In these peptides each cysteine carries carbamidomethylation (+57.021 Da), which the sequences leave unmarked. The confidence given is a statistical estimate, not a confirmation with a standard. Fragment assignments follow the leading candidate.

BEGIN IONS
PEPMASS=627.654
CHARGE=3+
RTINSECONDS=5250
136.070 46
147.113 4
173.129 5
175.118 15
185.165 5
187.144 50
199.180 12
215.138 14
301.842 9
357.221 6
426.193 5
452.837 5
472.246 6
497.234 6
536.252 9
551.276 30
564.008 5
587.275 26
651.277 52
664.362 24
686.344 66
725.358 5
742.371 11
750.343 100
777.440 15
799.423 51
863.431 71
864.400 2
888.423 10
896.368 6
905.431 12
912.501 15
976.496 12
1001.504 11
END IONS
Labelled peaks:
y1 +R: 175.118
y4 +DM[+15.9949]V: 536.252
y5 +D: 651.277
y6 +V: 750.343
y7 +I: 863.431
y8 +L: 976.496
b2 +TL: 215.138
b8: 742.371
b9 +Y: 905.431
y3-CH4SO: 357.221
y5-CH4SO: 587.275
y6-CH4SO: 686.344
y7-CH4SO: 799.423
b5-H2O: 426.193
b6-H2O: 497.234
b8-NH3: 725.358
b9-NH3: 888.423
b10-NH3: 1001.504
a2: 187.144
Proposed sequence: TLGGDALNYLIVDDM[+15.9949]VR (confident, 99%)
PTMs: oxidation on M15
Chemical formula: C81H133N21O28S
Intensity explained: 74%
Backbone bonds with an ion: 8 of 16
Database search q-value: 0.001
Source protein: Uncharacterized protein (SMACR_08187, A0A8S8ZLK3)
Residues: 288-304
Protein's organism: Sordaria macrospora
Observed mass: 1879.940 Da

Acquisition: The material is from Sordaria macrospora. Recorded for this sample: strain: R19027 (wild type); genotype: wild type; genome: PRJNA391581; material: mycelium; time: 7 days; medium: BMM liquid medium; method: trypsin digestion, pH 8. The digest was prepared with trypsin.